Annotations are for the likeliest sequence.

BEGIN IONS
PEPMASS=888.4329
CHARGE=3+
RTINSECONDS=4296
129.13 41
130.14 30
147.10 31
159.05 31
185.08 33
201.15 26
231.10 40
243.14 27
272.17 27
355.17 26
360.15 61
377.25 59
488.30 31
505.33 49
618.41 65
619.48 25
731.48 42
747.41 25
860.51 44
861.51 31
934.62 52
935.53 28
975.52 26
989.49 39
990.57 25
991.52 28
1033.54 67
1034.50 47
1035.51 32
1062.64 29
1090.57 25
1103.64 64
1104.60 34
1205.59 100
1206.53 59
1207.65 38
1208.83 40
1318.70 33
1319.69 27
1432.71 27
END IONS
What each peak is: {"147.10": "y1 +K", "377.25": "y3 +TE", "505.33": "y4 +Q", "618.41": "y5 +L", "731.48": "y6 +I", "860.51": "y7 +E", "989.49": "y8 +E", "1103.64": "y9 +N", "231.10": "b2 +DD", "360.15": "b3 +E", "1033.54": "b9", "1090.57": "b10 +G", "1205.59": "b11 +D", "1318.70": "b12 +L", "1432.71": "b13 +N", "129.13": "y1-H2O", "488.30": "y4-NH3", "1062.64": "a10", "619.48": "y5 13C", "861.51": "y7 13C", "990.57": "y8 13C", "1034.50": "b9 13C", "1104.60": "y9 13C", "1206.53": "b11 13C", "1319.69": "b12 13C"}
Putative peptide: DDEVFRTAVGDLNQNEEILQTEK
Probability correct: 99%
Calculated monoisotopic mass: 2662.2722 Da
Backbone bonds with an ion: 15 of 22
Protein match: Glutamate receptor ionotropic, delta-2 (Grid2, Q61625)
Organism: Mus musculus
Observed mass: 2662.277 Da
Residues whose order the peaks leave open: V4-V9, T21-E22

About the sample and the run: Species of origin: Mus musculus. Sample conditions: strain: Swiss; material: brain synaptic membrane fraction; time: postnatal day 15; extract: immunoprecipitation, on-bead tryptic digest. The proteins were cleaved with trypsin. Fragmentation by HCD; spectra measured on Orbitrap Fusion Lumos. Fragment masses are of low resolution, good to about 0.5 m/z.